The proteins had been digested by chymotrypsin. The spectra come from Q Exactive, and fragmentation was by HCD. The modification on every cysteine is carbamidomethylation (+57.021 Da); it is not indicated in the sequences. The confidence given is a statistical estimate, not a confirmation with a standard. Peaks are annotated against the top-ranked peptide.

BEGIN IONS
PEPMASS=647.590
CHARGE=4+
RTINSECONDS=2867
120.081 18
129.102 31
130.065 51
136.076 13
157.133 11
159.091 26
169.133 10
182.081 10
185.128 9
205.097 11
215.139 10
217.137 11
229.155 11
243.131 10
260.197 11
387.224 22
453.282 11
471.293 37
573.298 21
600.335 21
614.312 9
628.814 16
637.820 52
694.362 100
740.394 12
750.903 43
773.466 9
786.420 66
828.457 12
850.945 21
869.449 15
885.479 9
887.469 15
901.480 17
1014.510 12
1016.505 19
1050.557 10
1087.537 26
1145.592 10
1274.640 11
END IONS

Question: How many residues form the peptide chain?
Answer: The peptide is 21 residues long.

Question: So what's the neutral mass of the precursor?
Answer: Neutral mass: 2586.331 Da; formula: (m/z − 1.00728) × 4.

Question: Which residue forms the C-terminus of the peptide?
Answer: Leucine or isoleucine (L/I)

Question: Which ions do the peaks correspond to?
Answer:
- internal AI-CO, 157.133
- immonium W, 159.091
- internal AI, 185.128
- y2, 260.197
- b4-H2O, 453.282
- b4, 471.293
- y9^2+, 573.298
- b5, 600.335
- y10-H2O^2+, 628.814
- y10^2+, 637.820
- y11^2+, 694.362
- y12^2+, 750.903
- y6, 773.466
- b6, 786.420
- y14^2+, 850.945
- b7-H2O, 869.449
- b7, 887.469
- b8, 1016.505
- b9, 1087.537
- y9, 1145.592
- y10, 1274.640

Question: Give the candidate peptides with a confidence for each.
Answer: KTQLEWTEAILEDEQTQRQKL (confident, 99%)